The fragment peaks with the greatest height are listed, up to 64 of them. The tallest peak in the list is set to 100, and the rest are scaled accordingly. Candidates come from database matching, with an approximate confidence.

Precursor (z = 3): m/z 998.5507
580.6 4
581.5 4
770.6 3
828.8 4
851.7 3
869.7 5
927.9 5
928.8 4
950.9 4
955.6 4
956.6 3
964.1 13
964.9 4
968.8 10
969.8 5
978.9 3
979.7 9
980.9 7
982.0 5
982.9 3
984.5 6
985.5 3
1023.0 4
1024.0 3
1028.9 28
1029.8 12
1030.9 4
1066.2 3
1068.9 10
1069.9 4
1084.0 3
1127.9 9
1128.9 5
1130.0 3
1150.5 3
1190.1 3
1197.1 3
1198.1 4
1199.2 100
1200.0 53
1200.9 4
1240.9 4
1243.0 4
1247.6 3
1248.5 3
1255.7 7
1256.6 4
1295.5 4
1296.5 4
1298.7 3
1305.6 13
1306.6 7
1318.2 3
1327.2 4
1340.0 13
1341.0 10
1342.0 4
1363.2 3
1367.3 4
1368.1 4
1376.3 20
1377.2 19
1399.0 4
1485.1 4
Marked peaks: y8 (828.8), y9 (927.9), y11 (1127.9), y12 (1243.0), y14 (1399.0), b10 (1068.9), b23++ (1197.1), b19-H2O++ (968.8), b10 iso1 (1069.9), y11 iso1 (1128.9)
Shortlist:
* IGDITKPETLPPAFDGVDSLVILTSAVPK, probability 90%
Chemical formula: C137H225N31O43; Intensity explained: 11%

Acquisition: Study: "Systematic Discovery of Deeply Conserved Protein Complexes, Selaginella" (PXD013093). The sample was prepared from Selaginella moellendorffii. Sample details: run type: fraction series; material: green tissue; extract: native protein extract, size exclusion chromatography; fraction: SEC fraction 23. Proteins were subjected to digestion with trypsin. Spectra were acquired on Orbitrap Fusion Lumos. Fragment m/z values are accurate only to about 0.5.